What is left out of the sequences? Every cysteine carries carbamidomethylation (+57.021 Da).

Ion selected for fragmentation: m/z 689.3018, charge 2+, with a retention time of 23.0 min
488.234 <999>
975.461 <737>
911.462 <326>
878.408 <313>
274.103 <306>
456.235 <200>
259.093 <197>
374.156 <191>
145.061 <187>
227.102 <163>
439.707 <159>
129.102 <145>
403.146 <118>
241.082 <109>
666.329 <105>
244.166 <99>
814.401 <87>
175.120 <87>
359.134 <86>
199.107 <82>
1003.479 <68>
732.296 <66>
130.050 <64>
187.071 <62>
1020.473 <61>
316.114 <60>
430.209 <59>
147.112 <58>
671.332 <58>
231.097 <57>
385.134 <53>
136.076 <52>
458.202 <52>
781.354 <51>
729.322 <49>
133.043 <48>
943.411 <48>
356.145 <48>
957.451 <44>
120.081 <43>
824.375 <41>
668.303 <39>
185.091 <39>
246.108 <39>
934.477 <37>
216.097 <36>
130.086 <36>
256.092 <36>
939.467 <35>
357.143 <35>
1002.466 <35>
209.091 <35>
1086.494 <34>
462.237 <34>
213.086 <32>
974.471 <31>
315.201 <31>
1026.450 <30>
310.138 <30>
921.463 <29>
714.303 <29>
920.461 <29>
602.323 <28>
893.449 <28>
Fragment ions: 147.112 -> y1 +K; 244.166 -> y2 +P; 315.201 -> y3 +A; 462.237 -> y4 +M(+15.99); 666.329 -> y6 +GF; 781.354 -> y7 +D; 878.408 -> y8 +P; 439.707 -> y8 2+; 975.461 -> y9 +P; 488.234 -> y9 2+; 145.061 -> b2 +SG; 274.103 -> b3 +E; 403.146 -> b4 +E; 129.102 -> y1-H2O; 130.086 -> y1-NH3; 911.462 -> y9-CH4SO; 957.451 -> y9-H2O; 456.235 -> y9-CH4SO 2+; 1086.494 -> y10-H2O; 256.092 -> b3-H2O; 385.134 -> b4-H2O; 246.108 -> a3; 185.091 -> int PD-CO; 187.071 -> int GE; 199.107 -> int EP-CO; 209.091 -> int EP-H2O; 213.086 -> int PD; 227.102 -> int EP; 231.097 -> int EE-CO; 241.082 -> int EE-H2O; 259.093 -> int EE; 310.138 -> int PPD; 316.114 -> int GEE; 356.145 -> int EEP; 120.081 -> immonium F
Match: SGEEPPDGFM(+15.99)APK
Match probability: 0.99
Modifications: oxidation on M10
Molecular formula: C59H88N14O22S
Theoretical neutral mass: 1376.5918 Da
Error: -2.0 ppm
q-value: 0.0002

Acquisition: Protease for the digest: trypsin. Fragmentation | HCD.